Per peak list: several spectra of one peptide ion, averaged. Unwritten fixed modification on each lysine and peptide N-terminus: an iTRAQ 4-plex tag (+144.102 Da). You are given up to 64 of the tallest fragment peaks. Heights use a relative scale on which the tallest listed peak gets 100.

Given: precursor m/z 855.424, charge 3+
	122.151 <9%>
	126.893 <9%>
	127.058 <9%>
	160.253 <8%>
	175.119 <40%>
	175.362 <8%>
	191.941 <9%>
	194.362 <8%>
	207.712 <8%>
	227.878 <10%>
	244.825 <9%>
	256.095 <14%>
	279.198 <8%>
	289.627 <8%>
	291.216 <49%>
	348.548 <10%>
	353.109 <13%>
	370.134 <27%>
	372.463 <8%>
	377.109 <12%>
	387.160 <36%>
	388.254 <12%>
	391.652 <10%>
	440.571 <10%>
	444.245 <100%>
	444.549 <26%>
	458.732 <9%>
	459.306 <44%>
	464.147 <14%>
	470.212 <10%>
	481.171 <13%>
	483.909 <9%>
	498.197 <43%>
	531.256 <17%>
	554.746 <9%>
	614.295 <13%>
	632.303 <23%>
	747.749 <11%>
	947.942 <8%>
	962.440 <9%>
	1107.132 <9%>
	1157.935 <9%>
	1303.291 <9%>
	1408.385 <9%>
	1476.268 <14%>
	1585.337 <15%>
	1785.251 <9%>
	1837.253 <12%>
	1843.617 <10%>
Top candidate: AAEDTPPATASSDSSSTTAAAAPAK
Confidence: 0.60
Also possible: none close
Fragment ions: 291.216 is y1, 459.306 is y3, 531.256 is b4, 632.303 is b5, 614.295 is b5-H2O

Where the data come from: This one is from Arabidopsis thaliana. Peptides were fragmented with HCD.